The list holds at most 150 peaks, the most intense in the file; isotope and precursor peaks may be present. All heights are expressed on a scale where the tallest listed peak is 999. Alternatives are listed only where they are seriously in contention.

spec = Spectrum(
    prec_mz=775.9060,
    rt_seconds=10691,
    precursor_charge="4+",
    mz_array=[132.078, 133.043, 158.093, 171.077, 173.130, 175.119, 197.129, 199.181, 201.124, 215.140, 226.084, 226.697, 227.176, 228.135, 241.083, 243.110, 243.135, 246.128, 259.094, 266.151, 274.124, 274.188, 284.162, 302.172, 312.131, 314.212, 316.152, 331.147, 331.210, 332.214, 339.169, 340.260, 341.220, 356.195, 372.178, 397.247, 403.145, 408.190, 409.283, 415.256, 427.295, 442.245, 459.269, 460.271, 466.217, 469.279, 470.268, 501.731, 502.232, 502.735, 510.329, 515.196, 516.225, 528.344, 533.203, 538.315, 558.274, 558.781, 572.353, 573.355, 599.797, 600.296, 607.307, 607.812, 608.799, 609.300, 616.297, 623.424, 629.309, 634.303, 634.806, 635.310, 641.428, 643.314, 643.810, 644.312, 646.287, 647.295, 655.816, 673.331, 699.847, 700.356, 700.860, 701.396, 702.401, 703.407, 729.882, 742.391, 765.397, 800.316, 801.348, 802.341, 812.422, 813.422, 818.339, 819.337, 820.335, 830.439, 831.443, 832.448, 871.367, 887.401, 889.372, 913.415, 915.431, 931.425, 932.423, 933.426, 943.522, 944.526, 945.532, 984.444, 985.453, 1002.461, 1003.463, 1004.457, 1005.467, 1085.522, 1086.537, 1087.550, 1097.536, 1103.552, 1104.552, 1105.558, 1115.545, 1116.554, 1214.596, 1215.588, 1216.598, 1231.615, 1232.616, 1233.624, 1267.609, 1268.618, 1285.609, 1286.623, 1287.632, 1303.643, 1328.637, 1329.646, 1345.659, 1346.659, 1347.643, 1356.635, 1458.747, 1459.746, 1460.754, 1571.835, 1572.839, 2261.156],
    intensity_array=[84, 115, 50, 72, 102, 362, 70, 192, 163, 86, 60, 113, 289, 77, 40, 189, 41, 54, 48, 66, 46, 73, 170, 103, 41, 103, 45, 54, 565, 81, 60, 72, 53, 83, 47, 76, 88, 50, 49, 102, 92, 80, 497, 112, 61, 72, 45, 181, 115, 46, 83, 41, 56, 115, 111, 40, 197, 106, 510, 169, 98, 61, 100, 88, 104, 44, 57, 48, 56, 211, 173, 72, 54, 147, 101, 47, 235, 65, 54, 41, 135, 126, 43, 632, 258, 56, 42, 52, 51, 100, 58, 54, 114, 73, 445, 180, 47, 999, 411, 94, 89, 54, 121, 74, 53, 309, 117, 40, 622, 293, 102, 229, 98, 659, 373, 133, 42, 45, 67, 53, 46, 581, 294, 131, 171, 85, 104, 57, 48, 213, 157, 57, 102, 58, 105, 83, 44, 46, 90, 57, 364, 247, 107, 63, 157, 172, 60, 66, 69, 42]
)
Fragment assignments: 133.043 = C(cam) immonium | 158.093 = y1-NH3 | 173.130 = a2 | 175.119 = y1 | 197.129 = internal-IT-H2O | 199.181 = internal-LL-CO | 201.124 = b2 | 215.140 = internal-IT | 227.176 = internal-LL | 228.135 = internal-LN | 241.083 = internal-EE-H2O | 243.110 = internal-NQ | 243.135 = internal-LE | 246.128 = internal-C(cam)L-CO | 259.094 = internal-EE | 274.124 = internal-C(cam)L | 274.188 = y2 | 284.162 = internal-ITS-H2O | 302.172 = internal-ITS | 316.152 = b3 | 331.147 = internal-C(cam)GL | 331.210 = y3 | 332.214 = y3 M+1 | 340.260 = internal-LLL | 341.220 = internal-LLN | 356.195 = internal-LNQ | 372.178 = internal-LEE | 415.256 = internal-ITSL | 427.295 = internal-SLLL | 442.245 = y4-NH3 | 459.269 = y4 | 460.271 = y4 M+1 | 469.279 = internal-LLNQ | 515.196 = b5-H2O | 516.225 = internal-LNQC(cam) | 533.203 = b5 | 572.353 = y5 | 573.355 = y5 M+1 | 607.307 = y10-H2O^2+ | 607.812 = y10-H2O^2+ M+1 | 646.287 = b6 | 647.295 = b6 M+1 | 673.331 = y11^2+ | 701.396 = y6 | 702.401 = y6 M+1 | 703.407 = y6 M+2 | 729.882 = y12^2+ | 812.422 = y7-H2O | 813.422 = y7-H2O M+1 | 818.339 = b8 | 819.337 = b8 M+1 | 820.335 = b8 M+2 | 830.439 = y7 | 831.443 = y7 M+1 | 832.448 = y7 M+2 | 913.415 = b9-H2O | 931.425 = b9 | 932.423 = b9 M+1 | 933.426 = b9 M+2 | 943.522 = y8 | 944.526 = y8 M+1 | 945.532 = y8 M+2 | 984.444 = b10-H2O | 985.453 = b10-H2O M+1 | 1002.461 = b10 | 1003.463 = b10 M+1 | 1086.537 = y9-NH3 | 1087.550 = a11 | 1097.536 = b11-H2O | 1103.552 = y9 | 1104.552 = y9 M+1 | 1105.558 = y9 M+2 | 1115.545 = b11 | 1116.554 = b11 M+1 | 1214.596 = y10-NH3 | 1231.615 = y10 | 1232.616 = y10 M+1 | 1233.624 = y10 M+2 | 1285.609 = b13-H2O | 1286.623 = b13-H2O M+1 | 1287.632 = b13-H2O M+2 | 1328.637 = y11-NH3 | 1329.646 = y11-NH3 M+1 | 1345.659 = y11 | 1346.659 = y11 M+1 | 1458.747 = y12 | 1459.746 = y12 M+1 | 1460.754 = y12 M+2 | 1571.835 = y13 | 1572.839 = y13 M+1
Assignment: LSDC(cam)GLGDLAITSLLLLNQC(cam)LEELQGVR - high, 99%
Modified residues: carbamidomethylation on C4 and carbamidomethylation on C20 | Calculated monoisotopic mass: 3099.5944 Da | Error: +0.2 ppm | Backbone bonds with an ion: 21 of 27 | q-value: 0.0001 | Species: Homo sapiens

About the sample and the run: Organism: Homo sapiens. The study asks how G-quadruplex structures in core promoter DNA influence transcription by identifying nuclear proteins that bind a biotin-labeled G4-forming core promoter DNA. Pull-downs with HEK293T nuclear extract were done with or without the G4-stabilizing ligand TMPyP4 (20 µM). Conditions of this sample: strain: HEK293T; material: nuclear extract; extract: pull-down with biotinylated G4-containing core promoter DNA; treatment: vehicle (DMSO). The proteins underwent trypsin digestion. Which instrument and fragmentation? Orbitrap Exploris 480 and HCD.